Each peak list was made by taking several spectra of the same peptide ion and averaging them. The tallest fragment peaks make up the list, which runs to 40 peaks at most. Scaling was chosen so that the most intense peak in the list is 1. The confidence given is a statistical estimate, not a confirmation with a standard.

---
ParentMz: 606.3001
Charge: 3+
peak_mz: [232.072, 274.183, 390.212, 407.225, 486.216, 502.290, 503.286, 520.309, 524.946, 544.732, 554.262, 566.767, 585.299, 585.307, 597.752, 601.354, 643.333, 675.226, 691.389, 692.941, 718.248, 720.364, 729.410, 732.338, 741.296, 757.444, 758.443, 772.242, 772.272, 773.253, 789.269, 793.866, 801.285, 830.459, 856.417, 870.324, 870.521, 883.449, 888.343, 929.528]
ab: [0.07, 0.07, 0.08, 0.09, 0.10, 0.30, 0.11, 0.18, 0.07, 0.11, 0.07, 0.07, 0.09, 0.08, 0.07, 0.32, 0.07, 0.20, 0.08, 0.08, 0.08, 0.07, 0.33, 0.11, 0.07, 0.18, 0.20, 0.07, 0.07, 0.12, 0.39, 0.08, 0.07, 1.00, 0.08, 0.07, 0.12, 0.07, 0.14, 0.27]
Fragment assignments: y2 = 274.183, y4 = 502.290, y5 = 601.354, y6 = 729.410, y7 = 830.459, y8 = 929.528, b2 = 232.072, b7 = 675.226, b8 = 789.269, b9 = 888.343, y7-NH3++ = 407.225, b8-NH3 = 772.242, b9-H2O = 870.324, y4 isotope = 503.286
Peptide call: C(cam)ASDPSGNVVTQVLDVR
Probability: 99%
Bonds covered: 9 of 16

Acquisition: This sample is of Zea mays origin. Fragmentation mode: CID.